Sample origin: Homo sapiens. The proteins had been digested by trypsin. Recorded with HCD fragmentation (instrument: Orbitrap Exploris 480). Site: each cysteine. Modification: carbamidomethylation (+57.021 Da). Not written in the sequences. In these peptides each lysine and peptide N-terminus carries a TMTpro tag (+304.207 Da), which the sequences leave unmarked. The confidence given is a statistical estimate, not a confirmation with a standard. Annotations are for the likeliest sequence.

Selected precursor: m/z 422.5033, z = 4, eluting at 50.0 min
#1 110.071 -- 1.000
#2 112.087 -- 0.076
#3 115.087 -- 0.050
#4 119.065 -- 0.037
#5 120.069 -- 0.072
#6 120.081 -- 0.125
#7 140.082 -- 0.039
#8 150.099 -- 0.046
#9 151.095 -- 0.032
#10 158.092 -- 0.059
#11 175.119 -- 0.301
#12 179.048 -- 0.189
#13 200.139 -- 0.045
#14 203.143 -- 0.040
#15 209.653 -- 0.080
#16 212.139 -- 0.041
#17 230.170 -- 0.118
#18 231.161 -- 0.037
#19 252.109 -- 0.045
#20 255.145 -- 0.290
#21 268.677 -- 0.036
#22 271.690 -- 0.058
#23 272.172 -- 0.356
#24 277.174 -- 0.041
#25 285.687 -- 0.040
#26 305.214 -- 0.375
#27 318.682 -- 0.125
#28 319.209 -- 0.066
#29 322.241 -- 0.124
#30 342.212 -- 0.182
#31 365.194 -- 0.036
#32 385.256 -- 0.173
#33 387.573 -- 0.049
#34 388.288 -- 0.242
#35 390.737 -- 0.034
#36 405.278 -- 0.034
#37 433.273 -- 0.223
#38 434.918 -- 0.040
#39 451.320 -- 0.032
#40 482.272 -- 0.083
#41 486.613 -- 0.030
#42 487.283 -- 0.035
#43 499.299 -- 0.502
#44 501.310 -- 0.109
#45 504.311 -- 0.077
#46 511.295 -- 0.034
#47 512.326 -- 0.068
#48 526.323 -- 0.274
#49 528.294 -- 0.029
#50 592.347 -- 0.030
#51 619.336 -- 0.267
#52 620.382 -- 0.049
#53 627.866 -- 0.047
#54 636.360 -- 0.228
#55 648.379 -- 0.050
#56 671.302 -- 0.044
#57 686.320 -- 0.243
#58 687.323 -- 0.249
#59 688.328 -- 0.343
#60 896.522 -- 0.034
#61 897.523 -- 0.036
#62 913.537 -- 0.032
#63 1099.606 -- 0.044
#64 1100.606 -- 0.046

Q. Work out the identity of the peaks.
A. {"y1 +R": 175.119, "y2 +P": 272.172, "y3 +I": 385.256, "y4 +N": 499.299, "y5 +H": 636.360, "y5++": 318.682, "y7++ +DK": 592.347, "y8++ +A": 627.866, "b1 +Q": 433.273, "b2 +A": 504.311, "b3 +D": 619.336, "b4++ +K": 526.323, "b6+++ +HN": 434.918, "y1-NH3": 158.092, "y2-NH3": 255.145, "y4-NH3": 482.272, "b2-NH3": 487.283, "a1": 405.278, "HN internal": 252.109, "HNI internal": 365.194, "imm H": 110.071, "imm R-NH3": 112.087, "tag ion": 305.214}

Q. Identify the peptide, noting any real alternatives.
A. QADKHNIPR
Estimated confidence: near certain